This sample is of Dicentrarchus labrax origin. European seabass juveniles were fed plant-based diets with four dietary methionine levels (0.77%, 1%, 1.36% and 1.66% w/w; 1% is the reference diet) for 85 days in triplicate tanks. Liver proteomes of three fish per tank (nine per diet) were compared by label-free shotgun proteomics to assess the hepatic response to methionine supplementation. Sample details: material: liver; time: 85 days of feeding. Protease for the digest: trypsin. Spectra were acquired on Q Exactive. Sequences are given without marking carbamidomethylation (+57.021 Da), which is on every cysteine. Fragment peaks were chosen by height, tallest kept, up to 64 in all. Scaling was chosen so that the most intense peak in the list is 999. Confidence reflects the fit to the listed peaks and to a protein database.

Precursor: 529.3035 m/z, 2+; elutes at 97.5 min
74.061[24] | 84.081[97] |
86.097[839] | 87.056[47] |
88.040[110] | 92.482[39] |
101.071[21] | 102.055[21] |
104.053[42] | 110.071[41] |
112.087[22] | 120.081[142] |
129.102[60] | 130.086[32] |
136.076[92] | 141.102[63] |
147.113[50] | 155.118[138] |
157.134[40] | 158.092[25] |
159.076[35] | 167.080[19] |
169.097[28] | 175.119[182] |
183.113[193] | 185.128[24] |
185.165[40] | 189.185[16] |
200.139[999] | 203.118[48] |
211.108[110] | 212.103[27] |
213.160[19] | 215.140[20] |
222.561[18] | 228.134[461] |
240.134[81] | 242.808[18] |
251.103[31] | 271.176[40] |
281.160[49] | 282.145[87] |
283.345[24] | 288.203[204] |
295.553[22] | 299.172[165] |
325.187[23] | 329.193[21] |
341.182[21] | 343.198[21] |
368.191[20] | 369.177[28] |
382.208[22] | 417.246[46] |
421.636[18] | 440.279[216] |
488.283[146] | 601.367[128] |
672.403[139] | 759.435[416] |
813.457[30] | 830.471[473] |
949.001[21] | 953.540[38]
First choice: NLASALAELR [almost certain, 99%]
Mods: none; Error: -0.3 ppm; Cleavages seen: 8 of 9; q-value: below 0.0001; Order not fixed by the main ion series: N1-L2
Annotated peaks:
74.061[24] [unassigned] | 84.081[97] [unassigned] |
86.097[839] [immonium L/I] | 87.056[47] [a1] |
88.040[110] [unassigned] | 92.482[39] [unassigned] |
101.071[21] [unassigned] | 102.055[21] [immonium E] |
104.053[42] [unassigned] | 110.071[41] [unassigned] |
112.087[22] [immonium R-NH3] | 120.081[142] [unassigned] |
129.102[60] [unassigned] | 130.086[32] [unassigned] |
136.076[92] [unassigned] | 141.102[63] [unassigned] |
147.113[50] [unassigned] | 155.118[138] [unassigned] |
157.134[40] [int LA-CO] | 158.092[25] [y1-NH3] |
159.076[35] [int AS] | 167.080[19] [unassigned] |
169.097[28] [unassigned] | 175.119[182] [y1] |
183.113[193] [unassigned] | 185.128[24] [int LA] |
185.165[40] [unassigned] | 189.185[16] [unassigned] |
200.139[999] [a2] | 203.118[48] [unassigned] |
211.108[110] [b2-NH3] | 212.103[27] [unassigned] |
213.160[19] [unassigned] | 215.140[20] [unassigned] |
222.561[18] [unassigned] | 228.134[461] [b2] |
240.134[81] [unassigned] | 242.808[18] [unassigned] |
251.103[31] [unassigned] | 271.176[40] [a3] |
281.160[49] [b3-H2O] | 282.145[87] [b3-NH3] |
283.345[24] [unassigned] | 288.203[204] [y2] |
295.553[22] [unassigned] | 299.172[165] [b3] |
325.187[23] [unassigned] | 329.193[21] [unassigned] |
341.182[21] [unassigned] | 343.198[21] [int LASA] |
368.191[20] [b4-H2O] | 369.177[28] [b4-NH3] |
382.208[22] [unassigned] | 417.246[46] [y3] |
421.636[18] [unassigned] | 440.279[216] [unassigned] |
488.283[146] [y4] | 601.367[128] [y5] |
672.403[139] [y6] | 759.435[416] [y7] |
813.457[30] [unassigned] | 830.471[473] [y8] |
949.001[21] [unassigned] | 953.540[38] [unassigned]